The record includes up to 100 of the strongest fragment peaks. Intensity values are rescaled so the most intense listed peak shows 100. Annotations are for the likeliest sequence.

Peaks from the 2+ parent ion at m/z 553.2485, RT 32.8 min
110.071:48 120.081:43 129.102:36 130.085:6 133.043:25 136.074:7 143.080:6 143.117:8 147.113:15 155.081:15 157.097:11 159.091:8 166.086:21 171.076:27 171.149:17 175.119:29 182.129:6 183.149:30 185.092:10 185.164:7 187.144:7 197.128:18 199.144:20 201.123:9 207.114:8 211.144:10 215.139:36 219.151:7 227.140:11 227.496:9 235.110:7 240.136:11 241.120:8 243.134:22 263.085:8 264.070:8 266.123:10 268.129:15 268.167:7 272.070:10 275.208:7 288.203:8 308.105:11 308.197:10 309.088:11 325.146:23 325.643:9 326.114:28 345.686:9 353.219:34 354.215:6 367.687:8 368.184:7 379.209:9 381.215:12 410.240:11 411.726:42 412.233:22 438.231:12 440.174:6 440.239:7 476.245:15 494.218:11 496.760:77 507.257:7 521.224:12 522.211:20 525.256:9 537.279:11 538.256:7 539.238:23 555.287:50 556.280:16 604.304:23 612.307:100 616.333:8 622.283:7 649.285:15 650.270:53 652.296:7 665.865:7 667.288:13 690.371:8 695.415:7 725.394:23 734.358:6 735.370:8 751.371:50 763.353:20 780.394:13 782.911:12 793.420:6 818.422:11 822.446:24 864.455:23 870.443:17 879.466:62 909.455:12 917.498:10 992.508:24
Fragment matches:
| m/z | ion |
|---|---|
| 166.09 | y1 +F |
| 326.11 | y2 +C[Carbamidomethyl] |
| 539.24 | b4 |
| 667.29 | b5 +Q |
| 780.39 | b6 +I |
| 308.11 | y2-H2O |
| 272.07 | b2-NH3 |
| 521.22 | b4-H2O |
| 522.21 | b4-NH3 |
| 649.29 | b5-H2O |
| 650.27 | b5-NH3 |
| 325.15 | b5-H2O++ |
| 325.64 | b5-NH3++ |
| 763.35 | b6-NH3 |
| 379.21 | internal-LHQ |
| 110.07 | immonium H |
| 120.08 | immonium F |
| 133.04 | immonium C(cam) |
Best hit: QC[Carbamidomethyl]LHQIC[Carbamidomethyl]F
ID confidence: 95%
Mods: carbamidomethylation on C2 and carbamidomethylation on C7
Molecular formula: C47H72N14O13S2
Precursor error: -1.8 ppm
Source protein: Microfibrillar-associated protein 5 (MFAP5, Q28022)
Organism: Bos taurus
Neutral mass: 1104.482 Da
Cleavage: one end was not made by the enzyme
Order taken from the database: Q1-H4

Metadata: Sample: Bos taurus. Recorded for this sample: strain: Holstein; material: rumen epithelium. Digestion was done with trypsin. The mass spectrometer used was Q Exactive HF, with HCD as the fragmentation method.